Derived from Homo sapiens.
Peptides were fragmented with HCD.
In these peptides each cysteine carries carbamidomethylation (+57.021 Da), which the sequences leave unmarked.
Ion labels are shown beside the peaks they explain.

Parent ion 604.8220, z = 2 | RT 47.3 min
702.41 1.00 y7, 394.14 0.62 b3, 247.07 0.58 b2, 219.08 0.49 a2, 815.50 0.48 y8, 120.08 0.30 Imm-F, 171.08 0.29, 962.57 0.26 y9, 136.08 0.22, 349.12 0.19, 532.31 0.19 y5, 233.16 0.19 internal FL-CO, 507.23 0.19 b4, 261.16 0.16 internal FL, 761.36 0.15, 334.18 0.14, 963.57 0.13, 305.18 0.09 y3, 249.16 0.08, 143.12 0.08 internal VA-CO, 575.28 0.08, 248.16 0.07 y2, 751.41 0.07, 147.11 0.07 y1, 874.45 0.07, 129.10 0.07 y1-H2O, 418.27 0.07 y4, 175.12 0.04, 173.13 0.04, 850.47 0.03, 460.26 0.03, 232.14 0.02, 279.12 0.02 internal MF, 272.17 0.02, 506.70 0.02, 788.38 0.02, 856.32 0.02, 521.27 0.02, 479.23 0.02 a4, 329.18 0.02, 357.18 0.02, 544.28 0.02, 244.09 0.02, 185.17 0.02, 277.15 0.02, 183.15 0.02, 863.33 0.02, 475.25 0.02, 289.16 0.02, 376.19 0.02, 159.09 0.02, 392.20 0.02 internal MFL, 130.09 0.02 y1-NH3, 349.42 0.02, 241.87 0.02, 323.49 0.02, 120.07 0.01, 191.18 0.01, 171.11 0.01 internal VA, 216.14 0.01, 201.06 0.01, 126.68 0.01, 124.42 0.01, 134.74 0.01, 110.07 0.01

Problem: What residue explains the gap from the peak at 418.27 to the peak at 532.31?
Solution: Gap: 114.04 | Match: asparagine (N) | Residue mass: 114.04

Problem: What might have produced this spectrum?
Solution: DMFLVANLGTK [0.99]

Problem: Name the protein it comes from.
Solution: Biotinidase (BTD, P43251), residues 166 to 176.

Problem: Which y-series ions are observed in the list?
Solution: y1, y2, y3, y4, y5, y7, y8 and y9.

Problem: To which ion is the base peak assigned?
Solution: What appears at m/z 702.41 is y7, namely the last 7 residues (VANLGTK), charge 1+.

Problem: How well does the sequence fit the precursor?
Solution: Calculated m/z: 604.8208; error: +1.9 ppm.